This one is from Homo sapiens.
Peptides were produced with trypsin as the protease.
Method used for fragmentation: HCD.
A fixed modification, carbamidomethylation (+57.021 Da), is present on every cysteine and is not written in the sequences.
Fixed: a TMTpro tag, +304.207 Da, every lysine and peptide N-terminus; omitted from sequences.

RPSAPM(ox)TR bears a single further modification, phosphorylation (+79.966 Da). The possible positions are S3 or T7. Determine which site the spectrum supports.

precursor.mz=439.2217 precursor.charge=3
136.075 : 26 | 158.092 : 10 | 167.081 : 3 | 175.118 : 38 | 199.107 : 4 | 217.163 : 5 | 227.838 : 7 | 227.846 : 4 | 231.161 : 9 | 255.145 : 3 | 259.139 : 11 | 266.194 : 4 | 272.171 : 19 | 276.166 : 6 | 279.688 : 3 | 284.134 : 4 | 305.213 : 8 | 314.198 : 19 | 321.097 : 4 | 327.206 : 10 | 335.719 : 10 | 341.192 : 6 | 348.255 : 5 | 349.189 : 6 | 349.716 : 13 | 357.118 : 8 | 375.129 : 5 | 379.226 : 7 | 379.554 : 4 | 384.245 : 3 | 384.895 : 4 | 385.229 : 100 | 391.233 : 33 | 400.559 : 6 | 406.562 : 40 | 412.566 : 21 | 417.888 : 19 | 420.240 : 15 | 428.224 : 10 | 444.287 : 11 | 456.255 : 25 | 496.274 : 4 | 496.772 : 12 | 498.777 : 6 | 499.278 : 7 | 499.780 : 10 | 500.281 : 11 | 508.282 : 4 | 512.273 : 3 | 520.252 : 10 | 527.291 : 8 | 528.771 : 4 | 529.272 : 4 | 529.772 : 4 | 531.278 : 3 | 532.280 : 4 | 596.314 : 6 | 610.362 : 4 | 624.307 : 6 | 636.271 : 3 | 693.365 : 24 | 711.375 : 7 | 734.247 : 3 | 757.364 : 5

RPS(ph)APM(ox)TR, modified at S3. Take y2 at 276.166 and y4 at 520.252: this evidence fits S3 and not T7.

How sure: 0.99
Ions assigned:
mz,ion
158.092,y1-NH3
175.118,y1
231.161,b1++
259.139,y2-NH3
276.166,y2
279.688,b2++
305.213,cleaved tag
314.198,b3-H3PO4++
349.716,b4-H3PO4++
406.562,precursor-H3PO4+++
417.888,precursor-CH4SO+++
456.255,y4-CH4SO
520.252,y4
527.291,y5-CH4SO
757.364,y7-H3PO4